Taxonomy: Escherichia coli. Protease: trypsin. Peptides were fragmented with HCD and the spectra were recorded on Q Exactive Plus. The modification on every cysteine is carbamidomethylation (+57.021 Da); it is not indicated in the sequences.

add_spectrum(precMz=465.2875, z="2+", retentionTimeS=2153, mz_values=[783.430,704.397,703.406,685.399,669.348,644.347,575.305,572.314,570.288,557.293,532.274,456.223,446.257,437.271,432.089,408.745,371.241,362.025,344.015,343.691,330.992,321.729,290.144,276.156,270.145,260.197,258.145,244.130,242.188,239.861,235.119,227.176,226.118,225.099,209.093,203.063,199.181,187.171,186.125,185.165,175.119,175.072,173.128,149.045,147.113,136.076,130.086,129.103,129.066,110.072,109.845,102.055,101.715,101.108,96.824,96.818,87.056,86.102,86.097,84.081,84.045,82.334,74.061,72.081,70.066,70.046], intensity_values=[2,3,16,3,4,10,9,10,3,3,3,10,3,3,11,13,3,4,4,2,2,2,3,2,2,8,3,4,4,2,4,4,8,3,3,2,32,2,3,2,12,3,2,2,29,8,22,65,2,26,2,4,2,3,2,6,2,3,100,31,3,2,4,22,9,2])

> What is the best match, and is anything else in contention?
ILKEGIEK
Match probability: 90%
Other contenders: none found

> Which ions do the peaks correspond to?
84.045 [Imm-E-H2O], 84.081 [Imm-K-NH3], 86.097 [Imm-L/I], 101.108 [Imm-K], 102.055 [Imm-E], 129.103 [y1-H2O], 130.086 [y1-NH3], 147.113 [y1], 199.181 [a2], 227.176 [b2], 242.188 [LK internal], 258.145 [y2-H2O], 276.156 [y2], 343.691 [y6-NH3++], 408.745 [y7++], 446.257 [y4], 557.293 [y5-H2O], 575.305 [y5], 685.399 [y6-H2O], 703.406 [y6]

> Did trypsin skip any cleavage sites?
n = 1; after K3.

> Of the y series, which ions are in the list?
y1, y2, y4, y5, y6 and y7.

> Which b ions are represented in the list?
b2.

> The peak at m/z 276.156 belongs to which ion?
m/z 276.156 corresponds to y2, i.e. the last 2 residues (EK), charge 1+.